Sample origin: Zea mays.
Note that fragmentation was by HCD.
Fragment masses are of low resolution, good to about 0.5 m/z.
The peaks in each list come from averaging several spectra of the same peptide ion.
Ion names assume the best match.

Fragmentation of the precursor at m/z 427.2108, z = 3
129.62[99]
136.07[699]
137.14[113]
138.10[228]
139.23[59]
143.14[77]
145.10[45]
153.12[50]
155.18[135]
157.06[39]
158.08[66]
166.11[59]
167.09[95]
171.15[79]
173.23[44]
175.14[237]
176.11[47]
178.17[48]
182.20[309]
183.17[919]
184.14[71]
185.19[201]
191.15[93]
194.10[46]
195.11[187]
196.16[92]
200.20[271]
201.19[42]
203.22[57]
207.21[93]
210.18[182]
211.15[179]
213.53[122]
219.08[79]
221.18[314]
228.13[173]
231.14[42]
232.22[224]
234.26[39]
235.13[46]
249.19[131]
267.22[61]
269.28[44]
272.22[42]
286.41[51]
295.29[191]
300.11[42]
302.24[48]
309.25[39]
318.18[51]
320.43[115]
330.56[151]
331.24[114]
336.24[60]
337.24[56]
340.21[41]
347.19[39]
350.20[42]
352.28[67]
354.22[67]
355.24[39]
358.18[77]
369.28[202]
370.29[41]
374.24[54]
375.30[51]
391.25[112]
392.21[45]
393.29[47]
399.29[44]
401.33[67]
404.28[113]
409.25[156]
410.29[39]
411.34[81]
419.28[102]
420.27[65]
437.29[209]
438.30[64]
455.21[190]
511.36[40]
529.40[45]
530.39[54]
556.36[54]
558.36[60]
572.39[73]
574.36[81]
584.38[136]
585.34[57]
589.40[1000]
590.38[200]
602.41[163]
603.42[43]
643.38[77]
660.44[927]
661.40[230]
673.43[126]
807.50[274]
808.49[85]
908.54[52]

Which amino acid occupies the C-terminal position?
R (arginine).

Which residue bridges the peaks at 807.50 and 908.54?
Delta = 101.04; match: threonine (T) (residue mass 101.05).

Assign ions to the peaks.
mz,ion
589.40,y5
660.44,y6
136.07,Imm-Y
221.18,y6+++
807.50,y7
200.20,a2
175.14,y1
661.40,y6 M+1
232.22,y2
369.28,y3
185.19,y3++
590.38,y5 M+1
295.29,y5++
455.21,b5-H2O or y8++
210.18,b2-H2O
228.13,b2
602.41,b6-H2O
409.25,y4-NH3
673.43,b7-H2O
404.28,y7++
808.49,y7 M+1
354.22,b4-H2O
352.28,y3-NH3
267.22,b3-H2O
908.54,y8
603.42,b6-H2O M+1
370.29,y3 M+1
410.29,y4-NH3 M+1

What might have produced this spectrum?
QVGSTFAYGHGR (confidence 0.99)

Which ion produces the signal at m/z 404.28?
Peak m/z 404.28 -> y7++: the last 7 residues (FAYGHGR), charge 2+.

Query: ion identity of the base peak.
The m/z 589.40 peak is y5, meaning the last 5 residues (YGHGR), charge 1+.

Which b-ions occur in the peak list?
b2.

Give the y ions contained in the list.
y1, y2, y3, y5, y6, y7 and y8.